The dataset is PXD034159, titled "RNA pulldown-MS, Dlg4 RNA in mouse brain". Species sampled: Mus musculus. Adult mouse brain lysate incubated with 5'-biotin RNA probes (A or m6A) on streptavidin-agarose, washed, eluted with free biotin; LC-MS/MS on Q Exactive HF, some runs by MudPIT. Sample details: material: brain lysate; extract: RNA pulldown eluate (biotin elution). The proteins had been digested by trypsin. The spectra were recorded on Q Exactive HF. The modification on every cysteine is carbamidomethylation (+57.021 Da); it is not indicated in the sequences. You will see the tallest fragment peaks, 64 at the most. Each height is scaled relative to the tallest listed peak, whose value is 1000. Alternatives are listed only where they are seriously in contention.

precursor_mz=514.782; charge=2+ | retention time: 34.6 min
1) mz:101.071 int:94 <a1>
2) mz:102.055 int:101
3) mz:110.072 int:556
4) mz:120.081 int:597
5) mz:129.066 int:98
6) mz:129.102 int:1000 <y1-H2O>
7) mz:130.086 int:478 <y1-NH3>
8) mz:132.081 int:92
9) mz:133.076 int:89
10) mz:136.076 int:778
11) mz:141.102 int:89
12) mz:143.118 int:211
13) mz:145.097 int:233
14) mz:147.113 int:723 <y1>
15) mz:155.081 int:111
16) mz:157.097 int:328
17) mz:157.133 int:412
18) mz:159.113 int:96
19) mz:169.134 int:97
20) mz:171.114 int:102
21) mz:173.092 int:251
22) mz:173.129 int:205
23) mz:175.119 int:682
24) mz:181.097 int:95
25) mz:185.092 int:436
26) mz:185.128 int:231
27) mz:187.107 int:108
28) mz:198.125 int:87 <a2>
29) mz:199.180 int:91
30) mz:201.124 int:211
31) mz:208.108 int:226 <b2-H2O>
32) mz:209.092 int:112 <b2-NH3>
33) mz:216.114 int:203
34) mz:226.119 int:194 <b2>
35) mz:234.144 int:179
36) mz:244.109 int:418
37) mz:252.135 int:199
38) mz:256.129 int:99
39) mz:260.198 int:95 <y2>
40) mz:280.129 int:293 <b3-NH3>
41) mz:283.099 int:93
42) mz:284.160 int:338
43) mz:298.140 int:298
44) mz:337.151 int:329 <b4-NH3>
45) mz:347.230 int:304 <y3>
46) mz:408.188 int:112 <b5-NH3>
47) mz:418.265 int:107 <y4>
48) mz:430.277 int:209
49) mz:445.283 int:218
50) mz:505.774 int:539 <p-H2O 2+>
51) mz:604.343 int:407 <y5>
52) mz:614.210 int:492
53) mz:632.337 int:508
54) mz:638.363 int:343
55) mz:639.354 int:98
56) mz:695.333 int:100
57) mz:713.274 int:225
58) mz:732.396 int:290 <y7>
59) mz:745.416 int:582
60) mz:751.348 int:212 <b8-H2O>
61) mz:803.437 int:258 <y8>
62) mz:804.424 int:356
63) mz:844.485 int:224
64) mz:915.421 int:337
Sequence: QPAGAWASIK (confident, 99%)
Backbone bonds with an ion: 7 of 9; Organism: Mus musculus; Observed mass: 1027.549 Da; Stretches of unproven order: Q1-P2, G4-A5